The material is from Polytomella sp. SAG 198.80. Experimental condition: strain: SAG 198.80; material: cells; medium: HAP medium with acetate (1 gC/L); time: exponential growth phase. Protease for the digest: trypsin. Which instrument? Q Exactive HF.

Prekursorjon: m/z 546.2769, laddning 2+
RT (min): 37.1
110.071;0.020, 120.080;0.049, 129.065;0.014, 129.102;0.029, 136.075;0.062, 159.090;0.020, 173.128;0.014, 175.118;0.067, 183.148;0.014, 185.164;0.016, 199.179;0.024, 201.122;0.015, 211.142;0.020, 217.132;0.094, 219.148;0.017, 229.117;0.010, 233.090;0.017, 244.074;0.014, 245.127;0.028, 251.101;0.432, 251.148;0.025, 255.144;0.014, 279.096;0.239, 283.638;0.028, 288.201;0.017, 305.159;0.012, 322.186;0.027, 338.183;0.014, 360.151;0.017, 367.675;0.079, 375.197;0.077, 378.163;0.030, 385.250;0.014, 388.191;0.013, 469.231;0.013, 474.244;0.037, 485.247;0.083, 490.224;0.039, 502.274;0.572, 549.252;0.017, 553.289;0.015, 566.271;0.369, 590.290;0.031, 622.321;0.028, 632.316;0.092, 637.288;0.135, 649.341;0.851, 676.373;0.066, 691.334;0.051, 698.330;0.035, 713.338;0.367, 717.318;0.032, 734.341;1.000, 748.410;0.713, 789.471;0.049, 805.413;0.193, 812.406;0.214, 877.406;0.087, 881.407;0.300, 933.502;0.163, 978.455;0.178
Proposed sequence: IPFPFDAER 99%
Modifications: none
Molecular formula: C52H74N12O14
Precursor mass error: -5.0 ppm
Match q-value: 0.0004
Stretches of unproven order: A7-E8
Peak assignments:
  120.080 imm(F)
  175.118 y1
  183.148 a2
  211.142 b2
  360.151 internal-PFD
  367.675 y6^2
  375.197 y3
  490.224 y4
  637.288 y5
  717.318 y6-17
  734.341 y6
  881.407 y7
  978.455 y8
Likely co-fragmented peptide: DYVFPM[Oxidation]FR [z=2] - b2 279.096, y2 322.186, b3 378.163, y4 566.271, y5 713.338, y6 812.406